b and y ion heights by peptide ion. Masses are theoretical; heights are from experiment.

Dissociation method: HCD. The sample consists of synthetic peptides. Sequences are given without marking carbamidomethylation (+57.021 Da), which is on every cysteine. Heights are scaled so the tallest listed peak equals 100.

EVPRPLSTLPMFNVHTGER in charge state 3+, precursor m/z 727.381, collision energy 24
175.119   12% y1
229.118   25% b2
300.148   16% y5++
361.183   5% y3
462.231   22% y4
480.238   14% y8++
497.290   6% b9++
545.816   9% b10++
594.285   100% y10++
599.290   50% y5
650.827   6% y11++
684.871   10% b12++
698.358   26% y6
741.892   9% b13++
791.427   8% b14++
812.401   25% y7
859.956   8% b15++
880.489   20% b8
927.986   6% y16++
959.469   22% y8
993.573   58% b9
1003.512   11% b18++
1187.563   38% y10
1221.666   9% b11

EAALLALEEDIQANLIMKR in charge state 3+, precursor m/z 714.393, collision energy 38
175.119   43% y1
201.087   51% b2
272.124   69% b3
303.214   14% y2
385.208   17% b4
387.736   1% y6++
434.254   40% y3
487.284   5% y8++
498.292   6% b5
543.826   5% y9++
547.338   26% y4
569.329   4% b6
601.340   6% y10++
660.423   19% y5
665.861   7% y11++
730.382   11% y12++
774.465   44% y6
786.924   10% y13++
822.443   9% y14++
845.503   89% y7
878.985   4% y15++
935.527   1% y16++
973.561   100% y8
1086.645   36% y9
1201.672   37% y10
1330.715   28% y11
1459.757   18% y12
1572.841   4% y13

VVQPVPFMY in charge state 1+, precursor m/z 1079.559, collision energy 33
182.081   2% y1
199.144   18% b2
313.122   34% y2
327.203   51% b3
424.255   17% b4
460.190   7% y3
523.324   6% b5
557.243   100% y4
620.377   1% b6
656.311   4% y5
753.364   12% y6
767.445   1% b7
881.423   1% y7
898.486   1% b8

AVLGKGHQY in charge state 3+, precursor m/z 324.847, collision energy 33
171.113   42% b2
182.081   46% y1
310.140   28% y2
316.661   7% y5++
345.172   25% y6++
401.714   7% y7++
447.199   33% y3
451.248   9% y8++
504.220   49% y4
632.315   24% y5
689.337   100% y6
802.421   14% y7

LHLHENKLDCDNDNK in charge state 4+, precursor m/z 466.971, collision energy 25
131.081   1% y2++
147.113   14% y1
251.150   67% b2
261.156   74% y2
303.130   1% y5++
315.672   8% b5++
364.234   7% b3
367.533   17% b9+++
372.693   2% b6++
376.183   10% y3
383.145   4% y6++
420.877   6% b10+++
436.741   8% b7++
440.659   1% y7++
455.530   1% y11+++
459.219   30% b11+++
490.226   20% y4
493.283   7% b8++
497.201   1% y8++
497.233   10% b12+++
501.216   14% y12+++
501.293   7% b4
535.576   59% b13+++
538.911   54% y13+++
550.796   11% b9++
561.248   4% y9++
573.590   4% b14+++
584.597   100% y14+++
605.253   14% y5
618.270   9% y10++
630.336   2% b5
630.811   5% b10++
682.791   14% y11++
688.325   13% b11++
744.379   1% b6
745.346   6% b12++
751.320   11% y12++
765.283   8% y6
802.860   8% b13++
807.862   2% y13++
872.474   1% b7
880.310   5% y7
993.394   3% y8
1100.585   1% b9
1121.489   1% y9

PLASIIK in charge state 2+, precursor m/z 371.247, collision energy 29
147.113   69% y1
211.144   51% b2
260.197   64% y2
282.181   32% b3
369.213   46% b4
373.281   11% y3
460.313   25% y4
482.297   13% b5
531.350   100% y5
644.434   94% y6

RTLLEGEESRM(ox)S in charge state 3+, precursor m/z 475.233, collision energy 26
106.050   5% y1
242.666   4% b4++
248.613   2% y4++
253.085   4% y2
258.156   3% b2
307.187   14% b5++
313.134   5% y5++
335.698   8% b6++
371.240   67% b3
377.655   3% y6++
400.219   3% b7++
406.166   10% y7++
409.186   11% y3
464.740   1% b8++
470.687   2% y8++
484.324   100% b4
496.218   60% y4
508.256   1% b9++
527.229   1% y9++
586.307   7% b10++
613.367   60% b5
625.261   66% y5
659.825   6% b11++
670.388   38% b6
754.304   7% y6
799.431   18% b7
811.325   24% y7
928.473   1% b8
940.368   4% y8